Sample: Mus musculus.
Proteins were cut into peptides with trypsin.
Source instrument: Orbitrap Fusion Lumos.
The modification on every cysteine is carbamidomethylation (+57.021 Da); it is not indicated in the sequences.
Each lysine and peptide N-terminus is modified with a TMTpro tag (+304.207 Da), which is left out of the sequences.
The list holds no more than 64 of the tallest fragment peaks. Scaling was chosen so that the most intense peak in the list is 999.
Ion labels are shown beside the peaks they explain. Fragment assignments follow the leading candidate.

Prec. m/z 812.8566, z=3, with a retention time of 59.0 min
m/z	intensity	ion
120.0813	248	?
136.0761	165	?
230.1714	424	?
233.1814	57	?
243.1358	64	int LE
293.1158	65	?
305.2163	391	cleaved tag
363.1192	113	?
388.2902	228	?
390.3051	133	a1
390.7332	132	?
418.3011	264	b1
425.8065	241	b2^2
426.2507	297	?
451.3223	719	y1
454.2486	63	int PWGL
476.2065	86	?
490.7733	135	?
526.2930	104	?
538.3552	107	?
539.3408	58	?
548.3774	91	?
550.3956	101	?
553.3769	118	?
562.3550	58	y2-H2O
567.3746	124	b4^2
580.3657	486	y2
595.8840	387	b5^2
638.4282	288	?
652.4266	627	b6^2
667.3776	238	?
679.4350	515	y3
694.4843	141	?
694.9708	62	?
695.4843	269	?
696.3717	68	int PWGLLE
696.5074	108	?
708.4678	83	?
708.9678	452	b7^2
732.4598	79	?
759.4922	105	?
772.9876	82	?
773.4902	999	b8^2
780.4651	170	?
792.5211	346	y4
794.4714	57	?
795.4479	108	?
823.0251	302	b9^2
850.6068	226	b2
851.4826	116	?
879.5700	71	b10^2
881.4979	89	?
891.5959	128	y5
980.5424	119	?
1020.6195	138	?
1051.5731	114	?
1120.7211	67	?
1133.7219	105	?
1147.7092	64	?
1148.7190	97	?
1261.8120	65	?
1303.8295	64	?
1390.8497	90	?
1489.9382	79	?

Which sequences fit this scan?
LKPWGLLEVLVEK - very strong
Probable co-eluting peptide: FSQLAEAYEVLSDEVK [z=3] - y2 550.40, b3 667.38, b4 780.47, y5 881.50, b6 980.54